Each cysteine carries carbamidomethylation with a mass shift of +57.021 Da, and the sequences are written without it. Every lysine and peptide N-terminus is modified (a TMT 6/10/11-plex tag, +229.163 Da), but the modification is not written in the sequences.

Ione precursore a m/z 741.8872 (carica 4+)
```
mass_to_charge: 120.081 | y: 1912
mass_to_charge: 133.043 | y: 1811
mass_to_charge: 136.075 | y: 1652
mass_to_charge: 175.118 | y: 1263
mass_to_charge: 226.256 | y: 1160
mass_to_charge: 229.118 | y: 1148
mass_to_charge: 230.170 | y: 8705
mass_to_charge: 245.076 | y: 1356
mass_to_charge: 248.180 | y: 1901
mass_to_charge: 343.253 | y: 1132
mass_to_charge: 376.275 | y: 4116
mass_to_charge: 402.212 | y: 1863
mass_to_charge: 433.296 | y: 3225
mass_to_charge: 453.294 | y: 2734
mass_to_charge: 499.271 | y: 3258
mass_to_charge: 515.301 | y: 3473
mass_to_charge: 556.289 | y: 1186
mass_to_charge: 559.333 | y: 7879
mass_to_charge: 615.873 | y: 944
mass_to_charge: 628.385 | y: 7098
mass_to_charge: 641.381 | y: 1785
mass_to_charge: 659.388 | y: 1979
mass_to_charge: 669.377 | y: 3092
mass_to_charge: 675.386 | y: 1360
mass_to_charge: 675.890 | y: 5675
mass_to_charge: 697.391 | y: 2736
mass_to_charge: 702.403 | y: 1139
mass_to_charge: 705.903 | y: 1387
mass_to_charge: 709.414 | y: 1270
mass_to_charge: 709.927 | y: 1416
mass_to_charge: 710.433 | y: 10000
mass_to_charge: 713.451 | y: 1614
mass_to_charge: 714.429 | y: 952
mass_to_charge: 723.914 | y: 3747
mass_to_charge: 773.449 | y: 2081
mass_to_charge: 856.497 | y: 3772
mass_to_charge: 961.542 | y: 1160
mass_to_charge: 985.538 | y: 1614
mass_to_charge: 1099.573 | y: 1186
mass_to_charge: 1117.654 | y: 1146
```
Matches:
- GDILLDENCCVESLPDKDGK (confidence 99%)
Mods: only the fixed ones | Theoretical neutral mass: 2963.5189 Da | Error: +0.3 ppm | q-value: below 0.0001 | Taxon: Homo sapiens | Order not shown by the fragments: G1-D2, L5-D6, P15-D16, K17-D18
Fragment matches:
m/z 376.275: y_1
m/z 433.296: y_2
m/z 453.294: y_4^2+
m/z 1117.654: y_6
m/z 559.333: y_6^2+
m/z 615.873: y_7^2+
m/z 659.388: y_8^2+
m/z 723.914: y_9^2+
m/z 773.449: y_10^2+
m/z 402.212: b_2
m/z 515.301: b_3
m/z 628.385: b_4
m/z 856.497: b_6
m/z 985.538: b_7
m/z 1099.573: b_8
m/z 229.118: int. DI
m/z 245.076: int. DE
m/z 133.043: C(cam) immonium
m/z 230.170: whole tag

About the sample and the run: The sample was taken from Homo sapiens. Enzymatic digestion was performed using trypsin. Instrument: Orbitrap Fusion, HCD.